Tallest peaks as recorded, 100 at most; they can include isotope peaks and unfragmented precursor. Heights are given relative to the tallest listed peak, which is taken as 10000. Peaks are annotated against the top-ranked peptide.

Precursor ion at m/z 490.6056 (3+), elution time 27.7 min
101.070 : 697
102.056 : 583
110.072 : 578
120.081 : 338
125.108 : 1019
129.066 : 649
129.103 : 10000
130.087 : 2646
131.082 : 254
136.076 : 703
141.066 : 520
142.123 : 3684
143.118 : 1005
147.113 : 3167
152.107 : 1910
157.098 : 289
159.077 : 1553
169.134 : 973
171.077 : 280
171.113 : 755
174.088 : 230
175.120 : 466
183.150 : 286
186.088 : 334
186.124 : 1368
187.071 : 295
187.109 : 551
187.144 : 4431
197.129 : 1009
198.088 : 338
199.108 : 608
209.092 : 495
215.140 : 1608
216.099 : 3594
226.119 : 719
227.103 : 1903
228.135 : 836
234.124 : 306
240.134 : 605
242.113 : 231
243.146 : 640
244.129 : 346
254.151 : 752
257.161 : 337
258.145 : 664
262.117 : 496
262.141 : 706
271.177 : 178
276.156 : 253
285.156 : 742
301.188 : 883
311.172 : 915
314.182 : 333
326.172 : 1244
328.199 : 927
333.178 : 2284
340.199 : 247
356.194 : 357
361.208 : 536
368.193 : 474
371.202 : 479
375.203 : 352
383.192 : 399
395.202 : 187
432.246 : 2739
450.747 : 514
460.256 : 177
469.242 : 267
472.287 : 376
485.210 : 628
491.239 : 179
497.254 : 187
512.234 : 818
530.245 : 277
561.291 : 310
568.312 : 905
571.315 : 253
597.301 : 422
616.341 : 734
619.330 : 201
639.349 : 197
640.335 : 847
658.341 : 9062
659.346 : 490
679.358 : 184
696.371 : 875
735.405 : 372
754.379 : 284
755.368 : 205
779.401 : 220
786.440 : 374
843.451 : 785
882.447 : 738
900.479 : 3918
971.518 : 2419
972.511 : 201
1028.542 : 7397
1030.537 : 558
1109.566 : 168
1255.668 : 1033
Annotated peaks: y1+ +K = 147.113 | y2+ +E = 276.156 | y3+ +G = 333.178 | y4+ +V = 432.246 | y5+ +E = 561.291 | y6+ +P = 658.341 | y7+ +K = 786.440 | y9+ +GG = 900.479 | y9++ = 450.747 | y10+ +A = 971.518 | y11+ +G = 1028.542 | y12++ +L = 571.315 | y14+ +GG = 1255.668 | b2+ +LT = 215.140 | y1-H2O+ = 129.103 | y1-NH3+ = 130.087 | y2-H2O+ = 258.145 | y6-H2O+ = 640.335 | y14-H2O++ = 619.330 | b2-H2O+ = 197.129 | b3-H2O+ = 254.151 | b4-H2O+ = 311.172 | a2+ = 187.144 | prec++ = 735.405 | int GA-CO = 101.070 | int GA = 129.066 | int TG-CO = 131.082 | int TG-H2O = 141.066 | int GL-CO = 143.118 | int VG = 157.098 | int TG = 159.077 | int GL = 171.113 | int GAG = 186.088 | int GK = 186.124 | int GE = 187.071 | int TGG-H2O = 198.088 | int PE-CO = 199.108 | int PE-H2O = 209.092 | int TGG = 216.099 | int PE = 227.103 | int GGL = 228.135 | int GGK = 243.146 | int GGLG = 285.156 | int AGGK = 314.182 | int PEV = 326.172 | int GGKP = 340.199 | int PEVG = 383.192 | int PEVGE = 512.234 | E immonium = 102.056 | y6+ isotope = 659.346
Leading candidate: LTGGLGAGGKPEVGEK
Estimated probability: 0.99
Modifications: none
Elemental formula: C63H108N18O22
Calculated monoisotopic mass: 1468.7886 Da
Error: +4.4 ppm
Intensity explained: 74%
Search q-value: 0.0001
Source protein: Cell division protein FtsZ (ftsZ, A0AA87NPE4)
Location: 70-85
Measured neutral mass: 1468.795 Da

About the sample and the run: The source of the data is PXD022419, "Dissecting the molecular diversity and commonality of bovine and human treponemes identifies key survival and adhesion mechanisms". Sample conditions: organism: Treponema sp. T19; material: cell pellet. Protease: trypsin. Spectra were acquired on Q Exactive.